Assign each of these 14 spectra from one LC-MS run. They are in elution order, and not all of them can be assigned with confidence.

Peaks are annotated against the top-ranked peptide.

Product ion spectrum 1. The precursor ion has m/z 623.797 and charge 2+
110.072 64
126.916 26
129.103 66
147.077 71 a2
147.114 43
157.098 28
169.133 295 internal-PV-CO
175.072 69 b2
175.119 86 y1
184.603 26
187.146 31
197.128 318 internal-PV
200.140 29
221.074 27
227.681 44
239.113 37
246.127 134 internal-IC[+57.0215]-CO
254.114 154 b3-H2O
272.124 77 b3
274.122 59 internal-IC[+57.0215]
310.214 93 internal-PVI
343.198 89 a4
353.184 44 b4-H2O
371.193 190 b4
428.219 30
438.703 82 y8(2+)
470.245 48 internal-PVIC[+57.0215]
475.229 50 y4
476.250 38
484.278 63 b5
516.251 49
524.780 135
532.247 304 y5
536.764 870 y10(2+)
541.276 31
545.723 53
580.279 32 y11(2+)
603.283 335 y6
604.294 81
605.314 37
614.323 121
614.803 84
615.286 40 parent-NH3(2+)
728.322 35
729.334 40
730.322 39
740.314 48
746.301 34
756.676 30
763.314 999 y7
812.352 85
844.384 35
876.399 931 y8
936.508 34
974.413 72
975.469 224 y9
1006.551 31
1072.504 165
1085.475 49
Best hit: SSPVIC[+57.0215]AGGQDR - 0.99
Intensity explained: 76% | Protein match: Poly(rC)-binding protein 1 (PCBP1, Q15365) | Location: 189-200 | Taxon: Homo sapiens | Termini: one end was not made by the enzyme

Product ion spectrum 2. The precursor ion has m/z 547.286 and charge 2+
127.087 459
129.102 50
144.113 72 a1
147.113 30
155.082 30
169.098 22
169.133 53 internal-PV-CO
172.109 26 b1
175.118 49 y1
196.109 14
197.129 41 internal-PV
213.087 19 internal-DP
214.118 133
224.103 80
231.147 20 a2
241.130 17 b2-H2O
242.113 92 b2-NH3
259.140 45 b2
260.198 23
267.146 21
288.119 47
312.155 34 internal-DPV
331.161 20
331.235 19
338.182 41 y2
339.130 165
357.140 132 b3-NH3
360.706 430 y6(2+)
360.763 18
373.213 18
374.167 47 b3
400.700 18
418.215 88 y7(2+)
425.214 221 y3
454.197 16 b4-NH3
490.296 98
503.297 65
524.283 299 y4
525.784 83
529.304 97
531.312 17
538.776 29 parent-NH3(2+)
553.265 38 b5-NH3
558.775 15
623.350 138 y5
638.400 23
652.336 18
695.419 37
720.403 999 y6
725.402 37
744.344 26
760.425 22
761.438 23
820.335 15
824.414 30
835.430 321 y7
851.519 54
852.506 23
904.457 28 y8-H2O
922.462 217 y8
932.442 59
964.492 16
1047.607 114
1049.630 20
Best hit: [+43.0058]-KSDPVVSYR - 0.55; or K[+43.0058]SDPVVSYR - 0.30
Same sequence; the site is what is uncertain.
Protein match: Elongation factor 2 (EEF2, P13639) | Location: 572-580 | Taxon: Homo sapiens

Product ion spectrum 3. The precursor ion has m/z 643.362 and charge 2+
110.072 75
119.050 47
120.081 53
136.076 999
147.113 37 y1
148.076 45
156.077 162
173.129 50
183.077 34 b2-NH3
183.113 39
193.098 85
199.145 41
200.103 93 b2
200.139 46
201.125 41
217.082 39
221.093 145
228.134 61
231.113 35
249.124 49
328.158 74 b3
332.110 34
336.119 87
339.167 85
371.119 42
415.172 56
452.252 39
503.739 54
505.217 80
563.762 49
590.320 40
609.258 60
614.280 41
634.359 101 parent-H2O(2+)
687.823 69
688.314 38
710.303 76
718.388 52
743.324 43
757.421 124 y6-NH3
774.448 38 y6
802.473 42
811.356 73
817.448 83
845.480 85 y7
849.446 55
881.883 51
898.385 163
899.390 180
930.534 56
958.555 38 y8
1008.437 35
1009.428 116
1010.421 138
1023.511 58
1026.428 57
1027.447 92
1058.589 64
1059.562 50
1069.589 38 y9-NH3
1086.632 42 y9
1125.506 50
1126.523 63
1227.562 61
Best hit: AQQLAEVEVK[+43.0058]K - 0.35

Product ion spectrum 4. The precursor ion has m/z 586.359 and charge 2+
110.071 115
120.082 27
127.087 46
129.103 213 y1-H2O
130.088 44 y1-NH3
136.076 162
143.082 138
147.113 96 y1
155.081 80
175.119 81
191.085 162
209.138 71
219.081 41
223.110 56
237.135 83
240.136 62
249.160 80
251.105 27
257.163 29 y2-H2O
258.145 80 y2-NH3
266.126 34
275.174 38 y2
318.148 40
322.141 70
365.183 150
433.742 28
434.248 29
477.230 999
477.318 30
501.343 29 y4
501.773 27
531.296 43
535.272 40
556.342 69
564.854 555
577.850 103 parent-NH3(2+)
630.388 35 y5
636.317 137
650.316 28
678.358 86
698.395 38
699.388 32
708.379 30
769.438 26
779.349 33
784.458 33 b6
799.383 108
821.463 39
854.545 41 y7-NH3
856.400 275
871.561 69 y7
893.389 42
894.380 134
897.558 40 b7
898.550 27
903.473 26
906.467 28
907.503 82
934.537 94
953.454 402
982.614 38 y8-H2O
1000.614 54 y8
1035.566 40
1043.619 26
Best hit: K[+43.0058]ELKELIQK - 0.40

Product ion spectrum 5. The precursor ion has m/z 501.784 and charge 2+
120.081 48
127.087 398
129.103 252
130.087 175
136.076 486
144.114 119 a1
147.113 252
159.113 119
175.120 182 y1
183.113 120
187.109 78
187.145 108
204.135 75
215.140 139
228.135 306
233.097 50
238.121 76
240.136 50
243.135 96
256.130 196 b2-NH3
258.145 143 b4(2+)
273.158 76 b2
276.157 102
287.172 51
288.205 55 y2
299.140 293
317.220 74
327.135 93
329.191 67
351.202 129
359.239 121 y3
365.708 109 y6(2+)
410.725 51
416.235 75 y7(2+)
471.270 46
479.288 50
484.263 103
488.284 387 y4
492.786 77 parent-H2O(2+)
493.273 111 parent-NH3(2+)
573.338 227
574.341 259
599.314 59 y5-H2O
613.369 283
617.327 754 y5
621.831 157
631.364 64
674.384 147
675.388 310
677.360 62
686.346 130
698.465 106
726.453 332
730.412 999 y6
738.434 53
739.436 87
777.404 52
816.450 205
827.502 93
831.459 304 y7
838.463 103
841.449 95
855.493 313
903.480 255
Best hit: K[+43.0058]TLEEAIR - 0.80; or [+43.0058]-KTLEEAIR - 0.05
Same sequence; the site is what is uncertain.
Protein match: Annexin A11 (ANXA11, P50995) | Location: 320-327 | Taxon: Homo sapiens

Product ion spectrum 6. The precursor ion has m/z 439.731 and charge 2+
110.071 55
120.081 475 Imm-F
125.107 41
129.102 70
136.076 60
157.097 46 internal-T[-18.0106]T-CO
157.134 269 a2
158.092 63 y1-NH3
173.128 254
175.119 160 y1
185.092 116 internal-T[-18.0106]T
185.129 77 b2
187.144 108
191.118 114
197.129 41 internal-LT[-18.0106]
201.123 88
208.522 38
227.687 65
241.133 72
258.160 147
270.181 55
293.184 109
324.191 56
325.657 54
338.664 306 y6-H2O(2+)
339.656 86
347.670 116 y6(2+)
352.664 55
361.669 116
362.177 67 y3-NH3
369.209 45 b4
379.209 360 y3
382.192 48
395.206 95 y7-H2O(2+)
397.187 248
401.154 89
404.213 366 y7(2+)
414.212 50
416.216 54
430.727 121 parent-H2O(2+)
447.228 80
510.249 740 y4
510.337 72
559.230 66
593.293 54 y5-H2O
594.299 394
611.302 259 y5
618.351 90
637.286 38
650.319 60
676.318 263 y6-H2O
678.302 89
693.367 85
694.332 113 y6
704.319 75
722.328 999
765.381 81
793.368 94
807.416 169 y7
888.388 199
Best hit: ALT[-18.0106]TMGFR - 0.80; or ALTT[-18.0106]MGFR - 0.10
Same sequence; the site is what is uncertain.
Protein match: Sorcin (SRI, P30626) | Location: 128-135 | Taxon: Homo sapiens

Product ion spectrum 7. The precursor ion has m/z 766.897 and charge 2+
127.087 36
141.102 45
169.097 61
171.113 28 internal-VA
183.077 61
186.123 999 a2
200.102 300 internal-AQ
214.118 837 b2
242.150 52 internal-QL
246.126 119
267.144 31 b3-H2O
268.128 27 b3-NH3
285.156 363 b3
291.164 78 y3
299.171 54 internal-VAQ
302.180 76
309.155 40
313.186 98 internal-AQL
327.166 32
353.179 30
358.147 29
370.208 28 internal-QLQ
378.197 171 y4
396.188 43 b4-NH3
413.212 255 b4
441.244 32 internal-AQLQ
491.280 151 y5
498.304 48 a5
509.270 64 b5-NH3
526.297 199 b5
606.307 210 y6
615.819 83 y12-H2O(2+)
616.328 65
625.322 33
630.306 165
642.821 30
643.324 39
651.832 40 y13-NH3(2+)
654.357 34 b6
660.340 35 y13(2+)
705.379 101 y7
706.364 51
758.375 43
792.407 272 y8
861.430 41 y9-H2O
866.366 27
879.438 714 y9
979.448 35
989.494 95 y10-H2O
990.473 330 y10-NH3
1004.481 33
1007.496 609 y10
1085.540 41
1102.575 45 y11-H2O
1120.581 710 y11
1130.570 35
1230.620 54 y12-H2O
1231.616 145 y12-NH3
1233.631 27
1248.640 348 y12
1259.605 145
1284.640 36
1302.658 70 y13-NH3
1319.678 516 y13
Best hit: NVAQLQSSVDLSGSK - 0.99
Intensity explained: 86% | Protein match: IgGFc-binding protein (FCGBP, Q9Y6R7) | Location: 199-213 | Taxon: Homo sapiens | Termini: one end was not made by the enzyme

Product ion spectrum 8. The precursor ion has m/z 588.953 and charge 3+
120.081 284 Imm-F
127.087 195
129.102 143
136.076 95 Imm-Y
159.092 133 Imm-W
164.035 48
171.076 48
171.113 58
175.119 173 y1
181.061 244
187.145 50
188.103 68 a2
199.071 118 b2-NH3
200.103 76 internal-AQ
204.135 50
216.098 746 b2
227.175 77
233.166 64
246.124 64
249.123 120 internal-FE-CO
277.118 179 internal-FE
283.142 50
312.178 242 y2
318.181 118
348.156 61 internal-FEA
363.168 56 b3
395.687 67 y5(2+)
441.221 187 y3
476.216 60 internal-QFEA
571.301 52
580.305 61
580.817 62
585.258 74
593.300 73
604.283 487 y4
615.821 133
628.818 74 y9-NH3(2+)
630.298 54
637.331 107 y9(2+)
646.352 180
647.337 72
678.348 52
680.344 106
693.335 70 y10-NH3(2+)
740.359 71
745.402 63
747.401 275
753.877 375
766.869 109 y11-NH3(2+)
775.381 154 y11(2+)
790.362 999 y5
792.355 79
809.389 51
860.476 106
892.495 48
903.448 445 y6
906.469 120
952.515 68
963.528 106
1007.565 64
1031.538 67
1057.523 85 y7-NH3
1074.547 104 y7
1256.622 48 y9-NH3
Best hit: SQFEAQK[+43.0058]IWYEHR - 0.60

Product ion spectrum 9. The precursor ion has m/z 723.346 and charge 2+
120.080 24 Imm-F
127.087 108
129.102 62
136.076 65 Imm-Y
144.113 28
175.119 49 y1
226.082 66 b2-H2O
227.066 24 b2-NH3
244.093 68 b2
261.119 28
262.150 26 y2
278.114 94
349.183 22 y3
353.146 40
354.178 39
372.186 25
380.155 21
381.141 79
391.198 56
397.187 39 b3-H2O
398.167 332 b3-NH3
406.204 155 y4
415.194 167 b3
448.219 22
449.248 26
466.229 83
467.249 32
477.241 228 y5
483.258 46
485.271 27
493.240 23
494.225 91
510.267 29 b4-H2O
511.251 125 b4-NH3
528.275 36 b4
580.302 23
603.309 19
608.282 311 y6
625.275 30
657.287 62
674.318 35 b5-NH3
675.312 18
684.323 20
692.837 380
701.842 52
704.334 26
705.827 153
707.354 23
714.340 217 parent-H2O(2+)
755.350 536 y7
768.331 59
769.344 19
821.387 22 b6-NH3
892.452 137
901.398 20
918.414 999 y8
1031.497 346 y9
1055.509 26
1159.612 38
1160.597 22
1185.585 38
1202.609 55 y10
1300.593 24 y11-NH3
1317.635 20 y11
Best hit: QDK[+43.0058]IYFMAGSSR - 0.90
Intensity explained: 66% | Protein match: Endoplasmin (HSP90B1, P14625) | Location: 535-546 | Taxon: Homo sapiens

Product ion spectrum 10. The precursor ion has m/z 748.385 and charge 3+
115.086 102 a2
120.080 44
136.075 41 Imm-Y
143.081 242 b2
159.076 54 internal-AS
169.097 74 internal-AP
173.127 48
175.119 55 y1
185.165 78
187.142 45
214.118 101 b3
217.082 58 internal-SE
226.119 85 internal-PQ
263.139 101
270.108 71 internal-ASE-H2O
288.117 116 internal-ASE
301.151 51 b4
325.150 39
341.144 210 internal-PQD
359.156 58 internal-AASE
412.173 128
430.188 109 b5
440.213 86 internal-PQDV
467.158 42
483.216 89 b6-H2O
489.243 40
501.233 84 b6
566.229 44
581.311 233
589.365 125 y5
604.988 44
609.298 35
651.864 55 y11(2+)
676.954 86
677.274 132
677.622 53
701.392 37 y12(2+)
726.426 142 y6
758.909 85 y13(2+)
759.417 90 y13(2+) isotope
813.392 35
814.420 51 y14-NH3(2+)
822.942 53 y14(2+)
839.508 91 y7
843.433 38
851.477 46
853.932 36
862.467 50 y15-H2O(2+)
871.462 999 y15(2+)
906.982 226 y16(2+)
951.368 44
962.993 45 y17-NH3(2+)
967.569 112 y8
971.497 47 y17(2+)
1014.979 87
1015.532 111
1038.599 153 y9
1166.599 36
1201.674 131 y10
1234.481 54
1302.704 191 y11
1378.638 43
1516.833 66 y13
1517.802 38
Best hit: AAASEAPQDVTYAQLHSLTLR at M+1 - 0.99
Intensity explained: 72%

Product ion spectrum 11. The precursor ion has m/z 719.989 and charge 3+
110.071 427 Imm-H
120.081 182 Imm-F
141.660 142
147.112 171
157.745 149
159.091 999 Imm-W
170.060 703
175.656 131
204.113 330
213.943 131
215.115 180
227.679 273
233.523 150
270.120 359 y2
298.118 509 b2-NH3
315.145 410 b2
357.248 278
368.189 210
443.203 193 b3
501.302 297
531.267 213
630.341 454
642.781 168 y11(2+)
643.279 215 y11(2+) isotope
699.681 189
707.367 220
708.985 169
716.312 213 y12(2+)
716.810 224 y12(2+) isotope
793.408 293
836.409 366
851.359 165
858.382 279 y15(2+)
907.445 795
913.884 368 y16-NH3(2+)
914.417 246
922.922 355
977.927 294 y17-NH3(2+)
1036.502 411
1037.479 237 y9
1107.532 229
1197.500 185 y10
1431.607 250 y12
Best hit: WQQGNIFSC[+57.0215]SVMHEALHN - 0.90
Intensity explained: 43% | Protein match: Immunoglobulin heavy constant gamma 3 (IGHG3, P01860) | Location: 347-364 | Taxon: Homo sapiens | Termini: one end was not made by the enzyme

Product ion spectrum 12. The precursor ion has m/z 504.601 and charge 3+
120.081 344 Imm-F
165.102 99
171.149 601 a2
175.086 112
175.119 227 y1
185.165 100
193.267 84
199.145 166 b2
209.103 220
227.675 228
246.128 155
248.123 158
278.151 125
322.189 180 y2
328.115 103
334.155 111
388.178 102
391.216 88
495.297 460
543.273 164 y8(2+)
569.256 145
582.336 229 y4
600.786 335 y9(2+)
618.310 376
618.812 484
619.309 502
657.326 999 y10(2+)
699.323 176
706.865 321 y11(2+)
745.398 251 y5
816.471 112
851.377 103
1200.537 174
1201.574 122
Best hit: VVLDD[-18.0106]KDYFLFR - 0.45; or VVLDDKD[-18.0106]YFLFR - 0.45
Same sequence; the site is what is uncertain.
Protein match: 10 kDa heat shock protein, mitochondrial (HSPE1, P61604) | Location: 81-92 | Taxon: Homo sapiens

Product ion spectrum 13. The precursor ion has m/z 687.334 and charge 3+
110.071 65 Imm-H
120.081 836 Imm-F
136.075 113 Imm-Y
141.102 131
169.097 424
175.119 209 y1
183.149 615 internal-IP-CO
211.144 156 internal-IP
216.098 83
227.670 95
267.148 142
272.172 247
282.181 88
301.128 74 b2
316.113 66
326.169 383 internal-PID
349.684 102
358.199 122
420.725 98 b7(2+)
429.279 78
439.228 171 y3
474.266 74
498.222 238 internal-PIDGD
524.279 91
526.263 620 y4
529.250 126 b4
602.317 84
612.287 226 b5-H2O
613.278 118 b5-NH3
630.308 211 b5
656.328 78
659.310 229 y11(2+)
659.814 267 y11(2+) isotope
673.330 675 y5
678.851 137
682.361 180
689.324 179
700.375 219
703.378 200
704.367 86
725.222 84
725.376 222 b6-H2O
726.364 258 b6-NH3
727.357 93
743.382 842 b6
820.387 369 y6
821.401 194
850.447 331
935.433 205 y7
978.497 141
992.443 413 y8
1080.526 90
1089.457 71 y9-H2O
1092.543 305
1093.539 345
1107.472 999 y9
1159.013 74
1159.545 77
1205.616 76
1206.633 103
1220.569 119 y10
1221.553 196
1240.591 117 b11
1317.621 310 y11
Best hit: YHGK[+43.0058]TIPIDGDFFSYTR - 0.90
Intensity explained: 65% | Protein match: Aldehyde dehydrogenase, mitochondrial (ALDH2, P05091) | Location: 156-172 | Taxon: Homo sapiens

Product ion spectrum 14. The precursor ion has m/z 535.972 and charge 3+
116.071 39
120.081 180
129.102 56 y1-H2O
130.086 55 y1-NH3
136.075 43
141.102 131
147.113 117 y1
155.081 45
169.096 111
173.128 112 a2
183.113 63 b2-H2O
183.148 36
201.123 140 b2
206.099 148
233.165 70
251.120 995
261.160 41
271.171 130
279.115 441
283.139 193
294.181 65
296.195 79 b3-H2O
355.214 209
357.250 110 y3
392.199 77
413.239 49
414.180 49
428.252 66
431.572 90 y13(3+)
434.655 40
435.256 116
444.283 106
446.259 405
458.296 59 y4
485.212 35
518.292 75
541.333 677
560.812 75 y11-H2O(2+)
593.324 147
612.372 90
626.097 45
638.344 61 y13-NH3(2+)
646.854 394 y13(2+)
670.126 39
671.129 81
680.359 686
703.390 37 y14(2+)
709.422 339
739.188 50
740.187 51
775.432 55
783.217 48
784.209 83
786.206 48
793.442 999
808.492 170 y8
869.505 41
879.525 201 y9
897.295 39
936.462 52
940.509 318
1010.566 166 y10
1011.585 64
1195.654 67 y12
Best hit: ISLPGQMAGT[-18.0106]PITPLK - 0.80

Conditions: In terms of species, the sample is from Homo sapiens. Protease for the digest: trypsin. For these measurements the instrument was Orbitrap Exploris 480 and fragmentation was done by HCD.